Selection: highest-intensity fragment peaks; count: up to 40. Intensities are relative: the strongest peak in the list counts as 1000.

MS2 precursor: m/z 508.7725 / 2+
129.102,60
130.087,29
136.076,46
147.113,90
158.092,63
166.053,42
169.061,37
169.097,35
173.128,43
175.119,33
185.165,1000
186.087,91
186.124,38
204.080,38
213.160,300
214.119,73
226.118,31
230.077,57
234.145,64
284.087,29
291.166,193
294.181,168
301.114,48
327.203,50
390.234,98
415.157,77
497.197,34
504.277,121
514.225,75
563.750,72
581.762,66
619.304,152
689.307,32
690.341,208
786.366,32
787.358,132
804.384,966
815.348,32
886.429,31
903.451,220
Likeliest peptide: IVNADNVGSK, probability 0.99
Mods: none; Molecular formula: C42H73N13O16; Theoretical neutral mass: 1015.5298 Da; Error: +0.6 ppm; Intensity explained: 84%; Cleavages seen: 9 of 9; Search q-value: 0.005; Observed mass: 1015.530 Da; Residues whose order the peaks leave open: none
Peak assignments:
m/z 129.102: y1-H2O
m/z 130.087: y1-NH3
m/z 147.113: y1
m/z 158.092: NA-CO internal
m/z 185.165: a2
m/z 186.087: NA internal
m/z 186.124: VN-CO internal
m/z 213.160: b2
m/z 214.119: VN internal
m/z 230.077: DN internal
m/z 234.145: y2
m/z 291.166: y3
m/z 301.114: NAD internal
m/z 327.203: b3
m/z 390.234: y4
m/z 415.157: NADN internal
m/z 504.277: y5
m/z 619.304: y6
m/z 690.341: y7
m/z 786.366: y8-H2O
m/z 787.358: y8-NH3
m/z 804.384: y8
m/z 886.429: y9-NH3
m/z 903.451: y9

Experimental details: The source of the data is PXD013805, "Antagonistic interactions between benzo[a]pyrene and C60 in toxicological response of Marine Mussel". Biological source: Mytilus galloprovincialis. Sample conditions: material: digestive gland. Protease for the digest: trypsin. Instrument | LTQ Orbitrap Velos.